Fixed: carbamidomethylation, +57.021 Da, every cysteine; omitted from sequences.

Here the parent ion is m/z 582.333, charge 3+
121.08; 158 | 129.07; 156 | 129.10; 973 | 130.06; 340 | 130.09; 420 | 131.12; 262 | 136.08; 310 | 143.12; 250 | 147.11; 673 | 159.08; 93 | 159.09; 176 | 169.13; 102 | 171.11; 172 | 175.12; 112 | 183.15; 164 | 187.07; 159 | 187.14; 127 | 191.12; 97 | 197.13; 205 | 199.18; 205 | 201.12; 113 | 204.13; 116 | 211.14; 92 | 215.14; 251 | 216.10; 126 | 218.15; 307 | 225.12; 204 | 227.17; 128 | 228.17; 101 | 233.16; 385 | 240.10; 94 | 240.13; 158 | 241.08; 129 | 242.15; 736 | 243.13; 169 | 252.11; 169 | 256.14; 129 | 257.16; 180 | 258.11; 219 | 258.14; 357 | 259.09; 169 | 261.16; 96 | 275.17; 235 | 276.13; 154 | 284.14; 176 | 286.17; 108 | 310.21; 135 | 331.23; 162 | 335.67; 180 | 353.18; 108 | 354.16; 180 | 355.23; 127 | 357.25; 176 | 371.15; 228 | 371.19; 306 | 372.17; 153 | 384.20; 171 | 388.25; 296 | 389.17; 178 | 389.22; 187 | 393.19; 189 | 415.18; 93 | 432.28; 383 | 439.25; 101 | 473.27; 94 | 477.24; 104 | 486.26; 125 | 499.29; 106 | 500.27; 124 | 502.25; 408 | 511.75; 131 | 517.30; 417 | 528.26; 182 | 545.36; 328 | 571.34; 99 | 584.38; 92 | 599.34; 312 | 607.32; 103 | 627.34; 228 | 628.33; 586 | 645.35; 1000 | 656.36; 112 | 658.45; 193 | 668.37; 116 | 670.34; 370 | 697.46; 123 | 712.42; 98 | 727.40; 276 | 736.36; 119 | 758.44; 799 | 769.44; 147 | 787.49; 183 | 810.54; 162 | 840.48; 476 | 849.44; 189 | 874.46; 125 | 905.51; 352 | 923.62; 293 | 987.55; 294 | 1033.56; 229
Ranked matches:
  VKEEIIGAFIQELQK (prob. 0.99)
PTMs: none
Share of listed intensity explained: 48%
Bond coverage: 12 of 14
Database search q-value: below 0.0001
Source protein: Vasodilator-stimulated phosphoprotein (vaspb, A0A671V2Q8)
Protein positions: 409-423
Peak identities: 129.10: y1-18 | 130.09: y1-17 | 147.11: y1 | 211.14: b2-17 | 228.17: b2 | 242.15: internal IGA | 257.16: y2-18 | 258.14: y2-17 | 275.17: y2 | 276.13: internal GAF | 353.18: internal IQE-18 | 354.16: internal EEI-18 | 355.23: internal IIGA | 371.19: internal IQE | 372.17: internal EEI | 388.25: y3 | 389.22: internal FIQ | 486.26: b4 | 499.29: y4-18 | 500.27: y4-17 | 517.30: y4 | 571.34: a5 | 599.34: b5 | 627.34: y5-18 | 628.33: y5-17 | 645.35: y5 | 712.42: b6 | 727.40: b13-17^2 | 758.44: y6 | 769.44: b7 | 840.48: b8 | 905.51: y7 | 987.55: b9 | 1033.56: y9

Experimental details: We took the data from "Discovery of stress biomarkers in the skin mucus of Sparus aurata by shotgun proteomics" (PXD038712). Organism of origin: Sparus aurata. Sample details: material: skin mucus; treatment: hypoxia. Peptides were produced with trypsin as the protease. The measurements were made on Q Exactive.